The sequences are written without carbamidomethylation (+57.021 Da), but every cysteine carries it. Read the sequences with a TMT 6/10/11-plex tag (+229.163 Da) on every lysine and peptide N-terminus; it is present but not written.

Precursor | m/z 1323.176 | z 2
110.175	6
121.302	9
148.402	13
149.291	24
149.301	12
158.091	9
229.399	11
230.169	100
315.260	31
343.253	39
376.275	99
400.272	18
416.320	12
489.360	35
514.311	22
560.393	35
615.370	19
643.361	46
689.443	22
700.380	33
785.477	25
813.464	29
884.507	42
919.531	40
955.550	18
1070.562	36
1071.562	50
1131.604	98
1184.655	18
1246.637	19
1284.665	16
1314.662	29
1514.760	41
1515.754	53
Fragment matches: {"230.17": "intact tag", "376.28": "y1", "1131.60": "y8", "1515.75": "b13 iso1", "643.36": "b4", "884.51": "b7", "1514.76": "b13", "919.53": "y6", "343.25": "b1", "1070.56": "b9", "489.36": "y2", "560.39": "y3", "700.38": "b5", "315.26": "a1", "813.46": "b6", "1314.66": "precursor-17^2", "514.31": "b3", "689.44": "y4", "1246.64": "y9", "955.55": "b8", "400.27": "b2"}
Peptide: IGNEGLAADLTDDPDTEEALK, probability 0.99
Modified residues: only the fixed ones | Explained intensity: 80% | Bonds covered: 16 of 20 | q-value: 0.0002 | Measured neutral mass: 2644.337 Da | Order not fixed by the main ion series: L10-D12, P14-D15, T16-E17

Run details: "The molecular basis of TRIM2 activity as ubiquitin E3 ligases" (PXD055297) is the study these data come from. The study's record names Homo sapiens and Mus musculus. Conditions of this sample: method: TMT isobaric labelling, high pH reversed-phase fractionation, nanoLC-MS/MS DDA; fraction: fraction 7. Protease: trypsin. MS/MS fragmentation: HCD.